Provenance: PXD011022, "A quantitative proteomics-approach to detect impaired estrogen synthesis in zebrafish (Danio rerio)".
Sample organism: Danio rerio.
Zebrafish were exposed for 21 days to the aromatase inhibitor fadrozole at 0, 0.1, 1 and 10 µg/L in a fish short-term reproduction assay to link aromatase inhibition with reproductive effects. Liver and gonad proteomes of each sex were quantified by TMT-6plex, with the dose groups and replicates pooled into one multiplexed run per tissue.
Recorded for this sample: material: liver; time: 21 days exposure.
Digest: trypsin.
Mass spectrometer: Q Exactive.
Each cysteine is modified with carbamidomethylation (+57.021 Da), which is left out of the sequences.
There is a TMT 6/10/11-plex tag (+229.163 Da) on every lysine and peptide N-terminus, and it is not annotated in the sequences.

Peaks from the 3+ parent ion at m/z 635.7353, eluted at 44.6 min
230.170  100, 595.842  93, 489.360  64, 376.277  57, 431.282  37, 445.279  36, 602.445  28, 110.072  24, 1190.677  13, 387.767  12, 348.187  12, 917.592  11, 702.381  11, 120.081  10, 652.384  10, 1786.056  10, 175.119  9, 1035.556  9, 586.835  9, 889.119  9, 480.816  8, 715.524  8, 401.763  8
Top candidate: KSGASVSDLILK (0.99)
Calculated monoisotopic mass: 1904.1915 Da; Explained intensity: 74%; Cleavages seen: 7 of 11; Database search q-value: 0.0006; Measured neutral mass: 1904.184 Da; Order not shown by the fragments: K1-A4, S7-D8
Fragment assignments: 376.28 is y1, 489.36 is y2, 602.45 is y3, 715.52 is y4, 917.59 is y6, 401.76 is b4²⁺, 445.28 is b5²⁺, 1190.68 is b8, 595.84 is b8²⁺, 652.38 is b9²⁺, 586.84 is b8-H2O²⁺, 230.17 is cleaved tag